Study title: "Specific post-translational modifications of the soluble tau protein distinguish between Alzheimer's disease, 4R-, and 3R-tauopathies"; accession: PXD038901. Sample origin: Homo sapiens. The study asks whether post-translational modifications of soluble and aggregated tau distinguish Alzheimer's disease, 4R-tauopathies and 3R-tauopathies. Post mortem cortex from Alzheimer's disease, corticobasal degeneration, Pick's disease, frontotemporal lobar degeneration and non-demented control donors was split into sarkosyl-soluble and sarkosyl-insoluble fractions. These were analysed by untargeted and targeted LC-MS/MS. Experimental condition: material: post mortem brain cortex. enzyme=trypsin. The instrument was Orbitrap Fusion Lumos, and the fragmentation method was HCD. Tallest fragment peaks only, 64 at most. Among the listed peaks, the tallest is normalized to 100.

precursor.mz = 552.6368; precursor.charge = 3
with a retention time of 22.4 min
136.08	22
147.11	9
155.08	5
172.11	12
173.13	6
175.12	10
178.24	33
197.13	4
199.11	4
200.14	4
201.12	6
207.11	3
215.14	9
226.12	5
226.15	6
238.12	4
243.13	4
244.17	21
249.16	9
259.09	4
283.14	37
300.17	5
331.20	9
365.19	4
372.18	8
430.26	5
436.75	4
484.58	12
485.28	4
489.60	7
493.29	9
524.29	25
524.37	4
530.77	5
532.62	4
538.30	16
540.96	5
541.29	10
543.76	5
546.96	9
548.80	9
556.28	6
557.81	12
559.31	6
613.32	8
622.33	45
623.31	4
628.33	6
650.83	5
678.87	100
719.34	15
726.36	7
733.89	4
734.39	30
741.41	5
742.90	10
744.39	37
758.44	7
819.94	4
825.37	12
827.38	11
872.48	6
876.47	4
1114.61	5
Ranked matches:
1. K[+43.0058]QIEELKGQEVSPK	about even
2. [+43.0058]-KQIEELKGQEVSPK	less likely
The site of the modification is ambiguous.
Protein match: Ubiquitin carboxyl-terminal hydrolase isozyme L1 (UCHL1, P09936); Taxon: Homo sapiens
Marked peaks for the leading candidate: 678.87 is y12++, 622.33 is y11++, 744.39 is y7, 283.14 is b2-NH3, 734.39 is y13-NH3++, 244.17 is y2, 557.81 is y10++, 742.90 is y13++, 493.29 is y9++, 147.11 is y1, 546.96 is precursor-NH3+++, 548.80 is y10-H2O++, 331.20 is y3, 215.14 is int(IE-CO), 372.18 is int(IEE), 613.32 is y11-H2O++, 872.48 is y8, 559.31 is y5, 226.15 is y2-H2O, 300.17 is b2, 1114.61 is y10, 430.26 is y4, 243.13 is int(IE), 436.75 is y8++, 259.09 is int(EE), 733.89 is y13-H2O++